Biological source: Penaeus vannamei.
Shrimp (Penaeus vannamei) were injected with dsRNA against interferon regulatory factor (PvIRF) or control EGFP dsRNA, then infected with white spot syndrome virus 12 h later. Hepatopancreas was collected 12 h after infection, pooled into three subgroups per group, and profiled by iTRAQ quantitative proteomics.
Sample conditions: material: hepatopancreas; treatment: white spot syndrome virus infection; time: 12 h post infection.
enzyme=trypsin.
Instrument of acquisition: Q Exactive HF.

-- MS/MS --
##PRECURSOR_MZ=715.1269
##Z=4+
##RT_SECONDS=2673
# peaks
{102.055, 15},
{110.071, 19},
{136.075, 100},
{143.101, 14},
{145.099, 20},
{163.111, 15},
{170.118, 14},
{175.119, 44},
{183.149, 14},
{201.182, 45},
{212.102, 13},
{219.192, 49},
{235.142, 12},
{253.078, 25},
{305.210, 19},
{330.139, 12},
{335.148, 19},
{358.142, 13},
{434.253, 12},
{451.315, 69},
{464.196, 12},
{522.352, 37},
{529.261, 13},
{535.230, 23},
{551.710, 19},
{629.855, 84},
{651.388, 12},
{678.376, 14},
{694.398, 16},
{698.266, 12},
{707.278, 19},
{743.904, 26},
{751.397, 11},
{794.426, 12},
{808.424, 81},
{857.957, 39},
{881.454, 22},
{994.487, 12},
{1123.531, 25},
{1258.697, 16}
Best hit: (itraq8)-K(itraq8)FMQDPMEVYVDDEAK(itraq8)
Assignment confidence: 0.99
PTMs: an iTRAQ 8-plex tag on the N-terminus, an iTRAQ 8-plex tag on K1 and an iTRAQ 8-plex tag on K16
Monoisotopic mass: 2856.4806 Da
Precursor mass error: -0.7 ppm
Matched intensity: 52%
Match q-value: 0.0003
Taxon: Penaeus vannamei
Measured neutral mass: 2856.478 Da
Residues whose order the peaks leave open: K1-D5, Y10-V11
Peaks accounted for:
  102.06 imm(E)
  136.08 imm(Y)
  305.21 cleaved tag
  358.14 PME internal
  451.32 y(1)
  522.35 y(2)
  629.86 b(5) 2+
  651.39 y(3)
  678.38 b(6) 2+
  743.90 b(7) 2+
  808.42 b(8) 2+
  857.96 b(9) 2+
  881.45 y(5)
  1258.70 b(5)